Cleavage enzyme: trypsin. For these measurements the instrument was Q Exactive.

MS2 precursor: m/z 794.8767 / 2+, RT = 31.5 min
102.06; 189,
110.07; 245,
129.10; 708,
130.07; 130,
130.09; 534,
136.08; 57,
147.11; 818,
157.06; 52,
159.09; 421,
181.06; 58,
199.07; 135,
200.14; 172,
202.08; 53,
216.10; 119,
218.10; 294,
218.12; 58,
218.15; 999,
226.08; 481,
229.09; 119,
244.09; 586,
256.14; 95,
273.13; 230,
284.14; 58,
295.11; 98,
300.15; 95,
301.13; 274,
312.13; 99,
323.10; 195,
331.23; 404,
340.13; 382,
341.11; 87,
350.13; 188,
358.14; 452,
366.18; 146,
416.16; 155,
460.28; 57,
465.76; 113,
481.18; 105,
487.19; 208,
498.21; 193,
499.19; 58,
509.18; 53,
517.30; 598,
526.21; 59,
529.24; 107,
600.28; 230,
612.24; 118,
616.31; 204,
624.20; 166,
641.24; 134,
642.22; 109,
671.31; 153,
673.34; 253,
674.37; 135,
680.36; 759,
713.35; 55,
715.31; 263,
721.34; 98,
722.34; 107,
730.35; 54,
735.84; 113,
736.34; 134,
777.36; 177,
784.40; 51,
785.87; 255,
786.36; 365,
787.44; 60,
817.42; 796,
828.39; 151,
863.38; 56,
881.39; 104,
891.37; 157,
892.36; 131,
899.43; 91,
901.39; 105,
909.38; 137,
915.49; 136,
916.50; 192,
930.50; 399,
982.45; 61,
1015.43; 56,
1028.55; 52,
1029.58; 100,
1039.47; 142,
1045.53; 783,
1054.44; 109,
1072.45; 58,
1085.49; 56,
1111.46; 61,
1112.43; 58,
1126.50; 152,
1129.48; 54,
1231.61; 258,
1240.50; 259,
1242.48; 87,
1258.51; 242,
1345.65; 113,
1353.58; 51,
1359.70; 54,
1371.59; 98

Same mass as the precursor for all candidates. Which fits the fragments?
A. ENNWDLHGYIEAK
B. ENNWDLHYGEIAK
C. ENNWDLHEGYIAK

The answer is B.

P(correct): 0.99
What each peak is:
147.11 → y1 +K
218.15 → y2 +A
331.23 → y3 +I
460.28 → y4 +E
517.30 → y5 +G
680.36 → y6 +Y
817.42 → y7 +H
930.50 → y8 +L
465.76 → y8(2+)
1045.53 → y9 +D
1231.61 → y10 +W
616.31 → y10(2+)
1345.65 → y11 +N
673.34 → y11(2+)
730.35 → y12(2+) +N
244.09 → b2 +EN
358.14 → b3 +N
909.38 → b7
1072.45 → b8 +Y
1258.51 → b10 +GE
1371.59 → b11 +I
129.10 → y1-H2O
130.09 → y1-NH3
200.14 → y2-H2O
226.08 → b2-H2O
340.13 → b3-H2O
341.11 → b3-NH3
526.21 → b4-H2O
641.24 → b5-H2O
642.22 → b5-NH3
891.37 → b7-H2O
892.36 → b7-NH3
1054.44 → b8-H2O
1111.46 → b9-H2O
1112.43 → b9-NH3
1240.50 → b10-H2O
1353.58 → b11-H2O
102.06 → a1
216.10 → a2
881.39 → a7
785.87 → precursor-H2O(2+)
786.36 → precursor-NH3(2+)
229.09 → NN internal
273.13 → NW-CO internal
300.15 → GEI internal
301.13 → NW internal
350.13 → YGE internal
366.18 → DLH internal
416.16 → NWD internal
487.19 → HYGE internal
529.24 → NWDL internal
110.07 → immonium H
136.08 → immonium Y
159.09 → immonium W